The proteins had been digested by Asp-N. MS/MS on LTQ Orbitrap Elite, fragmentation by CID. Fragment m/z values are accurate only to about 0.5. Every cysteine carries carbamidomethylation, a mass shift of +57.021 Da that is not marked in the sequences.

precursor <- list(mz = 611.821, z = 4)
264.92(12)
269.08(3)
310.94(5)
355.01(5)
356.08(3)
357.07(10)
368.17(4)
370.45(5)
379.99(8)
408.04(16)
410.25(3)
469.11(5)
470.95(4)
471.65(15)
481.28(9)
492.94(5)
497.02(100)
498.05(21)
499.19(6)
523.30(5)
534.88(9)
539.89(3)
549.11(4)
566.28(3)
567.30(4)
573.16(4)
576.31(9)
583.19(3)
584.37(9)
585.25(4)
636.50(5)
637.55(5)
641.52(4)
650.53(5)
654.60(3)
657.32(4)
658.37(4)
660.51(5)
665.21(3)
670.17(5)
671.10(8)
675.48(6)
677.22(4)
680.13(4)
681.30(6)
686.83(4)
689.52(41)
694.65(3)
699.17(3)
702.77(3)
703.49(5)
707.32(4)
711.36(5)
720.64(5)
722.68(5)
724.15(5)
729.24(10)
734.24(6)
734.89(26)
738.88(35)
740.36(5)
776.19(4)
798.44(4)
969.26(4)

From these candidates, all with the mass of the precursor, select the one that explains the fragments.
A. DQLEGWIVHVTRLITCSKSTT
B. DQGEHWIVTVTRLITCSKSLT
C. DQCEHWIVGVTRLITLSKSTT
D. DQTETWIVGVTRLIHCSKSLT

C = DQCEHWIVGVTRLITLSKSTT. How many b and y ions match? 9 for A, 9 for B, 14 for C and 7 for D.

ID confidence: 0.99
Fragment assignments:
738.88 y14(2+)
534.88 b8(2+)
660.51 y12(2+)
636.50 y6
670.17 b5
523.30 y5
969.26 b7